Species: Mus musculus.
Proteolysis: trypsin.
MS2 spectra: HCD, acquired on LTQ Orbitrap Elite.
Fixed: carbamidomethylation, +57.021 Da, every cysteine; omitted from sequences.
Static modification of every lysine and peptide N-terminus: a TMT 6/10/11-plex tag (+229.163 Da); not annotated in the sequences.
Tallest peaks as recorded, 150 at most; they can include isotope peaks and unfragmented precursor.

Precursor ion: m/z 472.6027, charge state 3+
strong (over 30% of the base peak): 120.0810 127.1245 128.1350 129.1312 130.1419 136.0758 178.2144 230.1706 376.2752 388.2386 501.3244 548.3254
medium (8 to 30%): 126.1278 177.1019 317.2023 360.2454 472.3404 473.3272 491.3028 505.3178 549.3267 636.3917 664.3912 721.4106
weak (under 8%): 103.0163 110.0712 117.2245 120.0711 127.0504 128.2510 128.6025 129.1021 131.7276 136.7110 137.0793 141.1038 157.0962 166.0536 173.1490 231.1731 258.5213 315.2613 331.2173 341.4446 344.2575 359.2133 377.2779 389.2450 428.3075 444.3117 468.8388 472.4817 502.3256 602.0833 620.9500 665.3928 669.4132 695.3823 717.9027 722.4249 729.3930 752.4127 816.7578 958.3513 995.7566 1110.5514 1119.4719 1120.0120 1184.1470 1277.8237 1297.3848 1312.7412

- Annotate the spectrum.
  120.08 -> Imm-F | 501.32 -> b3+ | 388.24 -> b2+ | 230.17 -> whole tag | 376.28 -> y1+ | 136.08 -> Imm-Y | 548.33 -> y3+ | 128.14 -> reporter | 127.12 -> reporter | 130.14 -> reporter | 129.13 -> reporter | 126.13 -> reporter | 721.41 -> b5+ | 317.20 -> b1+ | 360.25 -> a2+ | 664.39 -> b4+ | 491.30 -> y2+ | 549.33 -> y3+ M+1 | 636.39 -> a4+ | 502.33 -> b3+ M+1 | 752.41 -> y5+ | 389.25 -> b2+ M+1 | 231.17 -> whole tag M+1 | 377.28 -> y1+ M+1 | 665.39 -> b4+ M+1 | 137.08 -> Imm-Y M+1

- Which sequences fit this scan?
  {"SAIYGFGDK": "very strong, 99%"}

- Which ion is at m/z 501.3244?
  Peak m/z 501.3244 -> b3+: the first 3 residues (SAI), charge 1+.

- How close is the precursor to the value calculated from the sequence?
  The calculated m/z comes out at 472.6027, for an error of 0.0 ppm.